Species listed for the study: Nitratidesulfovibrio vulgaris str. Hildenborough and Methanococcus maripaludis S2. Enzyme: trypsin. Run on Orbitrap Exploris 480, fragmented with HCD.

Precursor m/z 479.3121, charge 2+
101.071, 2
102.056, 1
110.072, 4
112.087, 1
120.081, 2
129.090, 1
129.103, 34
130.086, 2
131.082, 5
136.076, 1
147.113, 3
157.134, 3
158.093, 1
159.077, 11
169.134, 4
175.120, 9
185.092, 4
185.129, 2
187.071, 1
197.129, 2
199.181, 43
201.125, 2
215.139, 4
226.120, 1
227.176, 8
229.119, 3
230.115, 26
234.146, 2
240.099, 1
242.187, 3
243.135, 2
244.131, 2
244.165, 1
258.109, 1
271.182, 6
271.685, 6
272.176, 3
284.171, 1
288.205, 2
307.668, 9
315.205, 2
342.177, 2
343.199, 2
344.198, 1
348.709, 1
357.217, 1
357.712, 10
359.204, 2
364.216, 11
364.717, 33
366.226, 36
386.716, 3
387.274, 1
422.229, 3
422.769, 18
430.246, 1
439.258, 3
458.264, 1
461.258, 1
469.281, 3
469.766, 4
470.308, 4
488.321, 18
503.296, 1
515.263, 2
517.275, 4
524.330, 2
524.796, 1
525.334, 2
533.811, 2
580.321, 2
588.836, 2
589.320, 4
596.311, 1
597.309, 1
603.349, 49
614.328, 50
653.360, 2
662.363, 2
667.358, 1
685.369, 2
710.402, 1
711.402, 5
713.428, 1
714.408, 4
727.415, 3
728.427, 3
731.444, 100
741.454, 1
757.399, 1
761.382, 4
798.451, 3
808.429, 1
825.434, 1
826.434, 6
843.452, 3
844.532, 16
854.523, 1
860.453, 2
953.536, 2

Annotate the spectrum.
731.444 is y6; 603.349 is y5; 199.181 is a2; 366.226 is y6^2+; 488.321 is y4; 422.769 is y7^2+; 844.532 is y7; 357.712 is y6-NH3^2+; 175.120 is y1; 227.176 is b2; 470.308 is precursor-H2O^2+; 242.187 is internal IK; 201.125 is internal TV; 288.205 is y2; 244.131 is internal KD; 387.274 is y3; 112.087 is immonium R-NH3; 357.217 is y6-H2O^2+; 713.428 is y6-H2O; 158.093 is y1-NH3; 458.264 is internal IKDT

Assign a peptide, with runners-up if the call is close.
IIKDTVLR, firm

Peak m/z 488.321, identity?
m/z 488.321 corresponds to y4, i.e. the last 4 residues (TVLR), charge 1+.

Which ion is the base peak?
m/z 731.444 is y6: the last 6 residues (KDTVLR), charge 1+.